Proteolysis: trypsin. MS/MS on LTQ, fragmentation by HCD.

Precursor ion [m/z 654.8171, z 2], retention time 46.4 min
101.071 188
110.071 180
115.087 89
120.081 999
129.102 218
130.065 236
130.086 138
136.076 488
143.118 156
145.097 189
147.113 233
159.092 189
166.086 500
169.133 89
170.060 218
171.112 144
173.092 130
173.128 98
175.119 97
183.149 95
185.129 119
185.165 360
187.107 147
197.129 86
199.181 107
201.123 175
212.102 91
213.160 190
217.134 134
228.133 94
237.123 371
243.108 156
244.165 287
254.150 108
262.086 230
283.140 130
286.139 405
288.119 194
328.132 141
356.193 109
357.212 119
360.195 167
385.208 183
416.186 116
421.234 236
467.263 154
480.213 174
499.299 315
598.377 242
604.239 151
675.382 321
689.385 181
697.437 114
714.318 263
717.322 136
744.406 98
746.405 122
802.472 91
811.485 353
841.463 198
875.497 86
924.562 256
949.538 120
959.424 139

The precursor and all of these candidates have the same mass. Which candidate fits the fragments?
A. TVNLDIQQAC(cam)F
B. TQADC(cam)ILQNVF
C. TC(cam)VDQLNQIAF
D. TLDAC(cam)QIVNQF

C, sequence TC(cam)VDQLNQIAF. Number of matched b and y ions: 2 for A, 1 for B, 6 for C and 1 for D.

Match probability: 99%
Ion assignments:
101.071 imm(Q)
120.081 imm(F)
166.086 y1
237.123 y2
262.086 b2
604.239 b5
717.322 b6
959.424 b8